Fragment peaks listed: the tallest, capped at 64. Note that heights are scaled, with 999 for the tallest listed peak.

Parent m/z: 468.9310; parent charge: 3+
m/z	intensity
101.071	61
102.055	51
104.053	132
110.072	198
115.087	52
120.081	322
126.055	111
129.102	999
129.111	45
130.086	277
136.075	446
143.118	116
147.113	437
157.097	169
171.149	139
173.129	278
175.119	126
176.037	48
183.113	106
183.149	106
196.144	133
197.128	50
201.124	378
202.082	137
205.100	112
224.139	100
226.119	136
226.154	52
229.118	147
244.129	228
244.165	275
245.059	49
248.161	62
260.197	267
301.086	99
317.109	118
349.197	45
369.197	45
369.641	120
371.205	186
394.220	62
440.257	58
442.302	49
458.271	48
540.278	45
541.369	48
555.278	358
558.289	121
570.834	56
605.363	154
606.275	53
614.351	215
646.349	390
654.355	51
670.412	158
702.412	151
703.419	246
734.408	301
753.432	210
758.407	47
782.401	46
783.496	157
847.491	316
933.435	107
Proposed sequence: ISNDKLEVM(+15.99)VIK (near certain)
Modified residues: oxidation on M9
Formula: C61H109N15O20S
Calculated mass: 1403.7694 Da
Share of listed intensity explained: 48%
Backbone bonds with an ion: 7 of 11
Protein: Importin beta-like protein KAP122 (KAP122, P32767)
Taxon: Saccharomyces cerevisiae
Assignments: 147.113 = y1, 260.197 = y2, 605.363 = y5, 734.408 = y6, 847.491 = y7, 646.349 = y11^2, 201.124 = b2, 558.289 = b5, 129.102 = y1-H2O, 130.086 = y1-NH3, 442.302 = y4-CH4SO, 541.369 = y5-CH4SO, 670.412 = y6-CH4SO, 783.496 = y7-CH4SO, 614.351 = y11-CH4SO^2, 183.113 = b2-H2O, 540.278 = b5-H2O, 782.401 = b7-H2O, 173.129 = a2, 317.109 = internal SND, 102.055 = Imm-E, 104.053 = Imm-M

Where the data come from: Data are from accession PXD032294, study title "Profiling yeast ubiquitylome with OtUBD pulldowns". The sample is from Saccharomyces cerevisiae. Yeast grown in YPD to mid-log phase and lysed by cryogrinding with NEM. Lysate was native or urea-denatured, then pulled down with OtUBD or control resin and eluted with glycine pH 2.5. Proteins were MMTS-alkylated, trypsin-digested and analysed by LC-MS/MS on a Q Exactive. Conditions of this sample: material: whole cell lysate, affinity pulldown eluate; medium: YPD; time: mid-exponential phase. Protein cleavage by trypsin. Instrument | Q Exactive.